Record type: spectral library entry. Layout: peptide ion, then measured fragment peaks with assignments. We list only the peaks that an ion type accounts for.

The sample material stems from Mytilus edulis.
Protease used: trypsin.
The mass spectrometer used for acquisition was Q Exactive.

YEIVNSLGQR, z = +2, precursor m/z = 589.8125
84.045 9 (immonium E-H2O), 86.097 60 (immonium L/I), 101.071 6 (immonium Q), 102.055 13 (immonium E), 136.075 100 (immonium Y)
175.119 19 (y1), 185.164 12 (int IV-CO), 186.087 4 (int GQ), 201.123 11 (int SL), 213.158 5 (int IV)
265.117 73 (a2), 293.112 88 (b2), 360.197 12 (y3), 406.196 11 (b3), 473.283 10 (y4)
560.315 20 (y5), 657.331 10 (y6-NH3), 674.356 74 (y6), 756.400 6 (y7-NH3), 773.424 76 (y7)
869.482 5 (y8-NH3), 886.508 66 (y8), 1015.550 14 (y9)
Confidence: high, 99%